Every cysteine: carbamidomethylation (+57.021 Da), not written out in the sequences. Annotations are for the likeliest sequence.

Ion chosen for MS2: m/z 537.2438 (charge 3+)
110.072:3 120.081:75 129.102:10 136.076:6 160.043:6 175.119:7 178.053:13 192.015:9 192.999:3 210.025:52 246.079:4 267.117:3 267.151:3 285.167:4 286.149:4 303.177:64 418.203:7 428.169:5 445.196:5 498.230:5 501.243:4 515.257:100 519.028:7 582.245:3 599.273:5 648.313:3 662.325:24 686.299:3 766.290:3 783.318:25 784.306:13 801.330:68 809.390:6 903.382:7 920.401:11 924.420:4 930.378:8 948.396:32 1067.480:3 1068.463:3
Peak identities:
imm(F) 120.081
y1 175.119
b2 285.167
y2-NH3 286.149
y2 303.177
y3 418.203
b3-NH3 428.169
b3 445.196
y4-NH3 498.230
y4 515.257
b5-NH3 582.245
b5 599.273
y5 662.325
b6 686.299
b7-H2O 783.318
b7-NH3 784.306
b7 801.330
y6 809.390
a8 920.401
y7 924.420
b8-H2O 930.378
b8 948.396
y9 1068.463
ID: QRCPGSDFFPDQR
P(correct): 99%
Alternative assignments: nothing close
Modified residues: only the fixed ones
Theoretical neutral mass: 1608.7103 Da
Share of listed intensity explained: 78%
Bond coverage: 11 of 12
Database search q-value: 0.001
Measured neutral mass: 1608.710 Da
Cleavage: one end was not made by the enzyme

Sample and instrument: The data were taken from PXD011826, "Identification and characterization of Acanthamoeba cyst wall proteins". Sample origin: Acanthamoeba castellanii str. Neff. Experimental condition: strain: Neff; material: purified mature cyst walls. Enzyme used for proteolysis: trypsin.